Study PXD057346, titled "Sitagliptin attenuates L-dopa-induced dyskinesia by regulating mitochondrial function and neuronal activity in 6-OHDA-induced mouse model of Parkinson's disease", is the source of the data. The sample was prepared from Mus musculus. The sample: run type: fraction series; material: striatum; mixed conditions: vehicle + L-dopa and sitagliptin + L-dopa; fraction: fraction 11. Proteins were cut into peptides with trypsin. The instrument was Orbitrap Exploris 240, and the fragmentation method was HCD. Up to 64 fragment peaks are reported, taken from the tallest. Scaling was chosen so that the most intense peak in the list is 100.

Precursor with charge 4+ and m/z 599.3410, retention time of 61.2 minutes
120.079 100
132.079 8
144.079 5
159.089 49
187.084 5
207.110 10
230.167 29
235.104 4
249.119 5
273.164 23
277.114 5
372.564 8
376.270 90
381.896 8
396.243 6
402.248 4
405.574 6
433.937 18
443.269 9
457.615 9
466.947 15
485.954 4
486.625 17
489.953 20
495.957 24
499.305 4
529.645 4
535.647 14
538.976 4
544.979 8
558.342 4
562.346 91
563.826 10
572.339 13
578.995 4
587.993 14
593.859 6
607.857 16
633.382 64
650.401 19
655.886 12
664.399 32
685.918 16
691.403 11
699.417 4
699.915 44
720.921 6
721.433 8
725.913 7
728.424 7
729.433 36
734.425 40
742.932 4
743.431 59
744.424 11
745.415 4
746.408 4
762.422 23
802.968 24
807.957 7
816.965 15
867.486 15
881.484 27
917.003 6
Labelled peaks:
* 376.270 = y1+
* 562.346 = y2+
* 633.382 = y3+
* 762.422 = y4+
* 572.339 = b6++
* 381.896 = b6+++
* 607.857 = b7++
* 405.574 = b7+++
* 664.399 = b8++
* 443.269 = b8+++
* 699.915 = b9++
* 466.947 = b9+++
* 743.431 = b10++
* 495.957 = b10+++
* 816.965 = b11++
* 544.979 = b11+++
* 881.484 = b12++
* 587.993 = b12+++
* 917.003 = b13++
* 273.164 = y2-NH3++
* 499.305 = b5-NH3++
* 563.826 = b6-NH3++
* 655.886 = b8-NH3++
* 691.403 = b9-NH3++
* 734.425 = b10-H2O++
* 807.957 = b11-H2O++
* 207.110 = int SF-CO
* 235.104 = int SF
* 249.119 = int FE-CO
* 277.114 = int FE
* 120.079 = imm F
* 159.089 = imm W
* 230.167 = intact tag
Best hit: (tmt)-AAK(tmt)REEALASFEAWK(tmt), probability 0.99
Molecular formula: C101[13C]12H179N24[15N]3O29
Precursor mass error: -13.6 ppm
Intensity explained: 74%
Backbone bonds with an ion: 9 of 14
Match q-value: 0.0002
From protein: Microtubule-associated protein 9 (Map9, Q3TRR0)
Neutral mass: 2393.335 Da
Residues whose order the peaks leave open: A1-E6